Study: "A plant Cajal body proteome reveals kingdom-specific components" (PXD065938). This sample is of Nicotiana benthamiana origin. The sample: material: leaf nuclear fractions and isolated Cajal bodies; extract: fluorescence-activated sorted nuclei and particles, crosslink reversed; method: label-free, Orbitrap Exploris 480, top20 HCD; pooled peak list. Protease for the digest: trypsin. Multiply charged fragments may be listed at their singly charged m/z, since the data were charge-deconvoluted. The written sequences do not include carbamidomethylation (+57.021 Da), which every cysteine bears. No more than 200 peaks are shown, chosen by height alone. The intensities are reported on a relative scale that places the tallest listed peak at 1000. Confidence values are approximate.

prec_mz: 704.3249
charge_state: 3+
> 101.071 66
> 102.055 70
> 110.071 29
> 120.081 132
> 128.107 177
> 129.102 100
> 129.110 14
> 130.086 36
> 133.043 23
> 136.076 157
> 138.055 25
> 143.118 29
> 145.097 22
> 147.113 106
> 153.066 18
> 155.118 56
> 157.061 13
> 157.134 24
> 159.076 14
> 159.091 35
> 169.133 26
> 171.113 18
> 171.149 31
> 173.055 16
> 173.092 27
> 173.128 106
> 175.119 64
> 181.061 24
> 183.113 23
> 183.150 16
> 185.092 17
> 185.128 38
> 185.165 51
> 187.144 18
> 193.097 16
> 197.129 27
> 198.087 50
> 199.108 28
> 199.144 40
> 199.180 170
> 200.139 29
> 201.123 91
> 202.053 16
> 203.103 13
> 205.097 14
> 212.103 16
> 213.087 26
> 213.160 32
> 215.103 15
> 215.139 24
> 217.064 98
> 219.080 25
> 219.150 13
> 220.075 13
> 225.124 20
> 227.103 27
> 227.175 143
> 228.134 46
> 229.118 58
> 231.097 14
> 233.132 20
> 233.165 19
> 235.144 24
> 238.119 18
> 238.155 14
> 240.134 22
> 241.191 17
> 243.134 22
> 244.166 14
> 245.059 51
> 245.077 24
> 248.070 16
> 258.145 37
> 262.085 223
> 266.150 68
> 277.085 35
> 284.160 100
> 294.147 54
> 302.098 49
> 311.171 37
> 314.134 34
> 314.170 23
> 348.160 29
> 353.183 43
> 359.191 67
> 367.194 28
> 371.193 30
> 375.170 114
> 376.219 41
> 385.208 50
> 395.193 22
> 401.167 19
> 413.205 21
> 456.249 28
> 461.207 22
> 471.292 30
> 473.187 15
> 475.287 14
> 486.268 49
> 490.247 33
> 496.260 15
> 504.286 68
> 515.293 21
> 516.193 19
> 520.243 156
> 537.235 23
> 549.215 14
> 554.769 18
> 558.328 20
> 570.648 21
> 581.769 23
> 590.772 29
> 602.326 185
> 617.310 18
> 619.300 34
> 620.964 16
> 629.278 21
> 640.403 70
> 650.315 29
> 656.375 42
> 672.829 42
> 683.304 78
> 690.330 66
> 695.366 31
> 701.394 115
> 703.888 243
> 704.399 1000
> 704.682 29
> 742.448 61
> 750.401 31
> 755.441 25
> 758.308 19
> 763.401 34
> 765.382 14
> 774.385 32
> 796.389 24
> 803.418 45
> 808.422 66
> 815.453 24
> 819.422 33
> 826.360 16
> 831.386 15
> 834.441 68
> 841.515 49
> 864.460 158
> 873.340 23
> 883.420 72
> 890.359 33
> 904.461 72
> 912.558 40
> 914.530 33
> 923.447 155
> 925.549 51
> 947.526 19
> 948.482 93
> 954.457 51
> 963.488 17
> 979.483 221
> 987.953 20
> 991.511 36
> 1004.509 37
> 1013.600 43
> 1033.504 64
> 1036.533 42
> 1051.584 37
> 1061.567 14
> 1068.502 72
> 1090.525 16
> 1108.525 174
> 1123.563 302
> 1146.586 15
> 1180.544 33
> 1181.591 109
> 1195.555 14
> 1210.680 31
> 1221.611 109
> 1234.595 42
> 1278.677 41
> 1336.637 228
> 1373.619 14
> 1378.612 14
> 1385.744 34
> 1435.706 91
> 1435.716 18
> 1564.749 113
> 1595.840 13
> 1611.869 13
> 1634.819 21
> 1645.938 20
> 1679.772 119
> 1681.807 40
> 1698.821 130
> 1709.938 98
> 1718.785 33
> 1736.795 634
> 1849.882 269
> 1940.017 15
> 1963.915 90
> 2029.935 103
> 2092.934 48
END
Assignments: 147.113: y(1), 359.191: y(3), 515.293: y(4), 602.326: y(5), 701.394: y(6), 864.460: y(7), 979.483: y(8), 490.247: y(8)^2, 1108.525: y(9), 554.769: y(9)^2, 1221.611: y(10), 1336.637: y(11), 1435.706: y(12), 1564.749: y(13), 1679.772: y(14), 1736.795: y(15), 1849.882: y(16), 1963.915: y(17), 262.085: b(2), 375.170: b(3), 890.359: b(8), 129.102: y(1)-18, 130.086: y(1)-17, 1090.525: y(9)-18, 831.386: y(14)-18^2, 1718.785: y(15)-18, 198.087: b(2)-64, 245.059: b(2)-17, 311.171: b(3)-64, 758.308: b(7)-17, 826.360: b(8)-64, 302.098: int GDE, 401.167: int GDEV, 473.187: int DLED, 102.055: imm(E), 136.076: imm(Y)
Proposed sequence: M[Oxidation]NLGDEVDLEDYVSRPDK (firm)
Elemental formula: C88H139N23O35S; Calculated monoisotopic mass: 2109.9525 Da; Matched intensity: 32%; Cleavages seen: 16 of 17; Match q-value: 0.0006; Stretches of unproven order: P16-D17